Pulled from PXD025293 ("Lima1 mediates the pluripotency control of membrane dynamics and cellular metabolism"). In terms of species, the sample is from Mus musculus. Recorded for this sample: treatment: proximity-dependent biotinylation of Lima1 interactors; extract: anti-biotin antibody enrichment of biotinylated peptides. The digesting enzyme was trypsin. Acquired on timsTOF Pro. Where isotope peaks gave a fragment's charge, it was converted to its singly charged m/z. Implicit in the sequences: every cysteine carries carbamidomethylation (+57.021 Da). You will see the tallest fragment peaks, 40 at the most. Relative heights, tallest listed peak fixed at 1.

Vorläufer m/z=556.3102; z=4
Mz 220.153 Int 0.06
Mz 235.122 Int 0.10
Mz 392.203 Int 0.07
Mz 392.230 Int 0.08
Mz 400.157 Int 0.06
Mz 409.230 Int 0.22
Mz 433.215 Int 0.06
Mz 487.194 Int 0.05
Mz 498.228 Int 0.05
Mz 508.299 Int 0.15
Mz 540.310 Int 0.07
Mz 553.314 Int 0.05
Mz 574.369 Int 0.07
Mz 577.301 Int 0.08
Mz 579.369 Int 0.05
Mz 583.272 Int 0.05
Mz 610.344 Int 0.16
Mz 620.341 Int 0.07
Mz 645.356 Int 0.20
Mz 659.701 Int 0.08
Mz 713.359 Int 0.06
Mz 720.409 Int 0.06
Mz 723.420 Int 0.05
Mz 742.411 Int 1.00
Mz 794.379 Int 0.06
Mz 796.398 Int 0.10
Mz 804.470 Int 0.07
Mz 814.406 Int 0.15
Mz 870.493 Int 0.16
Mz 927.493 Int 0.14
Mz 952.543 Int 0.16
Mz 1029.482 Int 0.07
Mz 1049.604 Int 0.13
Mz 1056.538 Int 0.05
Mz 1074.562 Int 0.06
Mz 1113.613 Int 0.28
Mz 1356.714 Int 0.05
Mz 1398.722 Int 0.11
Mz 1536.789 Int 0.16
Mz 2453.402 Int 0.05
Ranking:
- VFLTLLHFDSPPIPHVPHR | 90%
Chemical formula: C107H160N28O24
Calculated monoisotopic mass: 2221.2160 Da
Error: -1.9 ppm
Bond coverage: 8 of 18
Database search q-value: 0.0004
Precursor neutral mass: 2221.212 Da
Residues the ladder does not order: V1-L5, L6-H7, F8-S10, P12-I13, P17-R19
Peak assignments: 392.203 (y3-NH3), 409.230 (y3), 487.194 (internal HFDS), 508.299 (y4), 574.369 (b5), 645.356 (y5), 742.411 (y6), 952.543 (y8), 1049.604 (y9), 1398.722 (y12)